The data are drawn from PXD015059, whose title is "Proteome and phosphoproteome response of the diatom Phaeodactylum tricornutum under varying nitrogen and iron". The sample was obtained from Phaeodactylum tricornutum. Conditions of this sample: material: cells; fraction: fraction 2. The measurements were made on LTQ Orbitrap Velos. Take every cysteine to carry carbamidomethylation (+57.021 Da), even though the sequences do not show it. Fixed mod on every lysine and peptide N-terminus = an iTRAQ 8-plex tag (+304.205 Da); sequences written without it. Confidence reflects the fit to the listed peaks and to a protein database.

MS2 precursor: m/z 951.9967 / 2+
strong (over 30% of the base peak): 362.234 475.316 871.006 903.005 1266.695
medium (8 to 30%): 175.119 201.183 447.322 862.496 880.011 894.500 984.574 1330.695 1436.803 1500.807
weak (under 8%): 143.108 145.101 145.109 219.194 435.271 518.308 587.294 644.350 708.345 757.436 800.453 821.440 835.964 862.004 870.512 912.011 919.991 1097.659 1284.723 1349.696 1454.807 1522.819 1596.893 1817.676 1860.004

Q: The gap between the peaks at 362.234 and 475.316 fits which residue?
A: A difference of 113.082 is observed; it matches leucine or isoleucine (L/I), residue mass 113.084.

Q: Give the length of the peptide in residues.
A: It has 14 residues.

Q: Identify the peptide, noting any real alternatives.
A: GLPNNAILGS[Phospho]M[Oxidation]LFR (0.99)

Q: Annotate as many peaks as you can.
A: 175.119 y_1 | 362.234 b_1 | 435.271 y_3 | 447.322 a_2 | 475.316 b_2 | 518.308 y_4-CH4SO | 708.345 y_6-H3PO4 | 800.453 b_5 | 903.005 prec-H3PO4++ | 919.991 prec-CH4SO++ | 984.574 b_7 | 1097.659 b_8 | 1330.695 y_12-H3PO4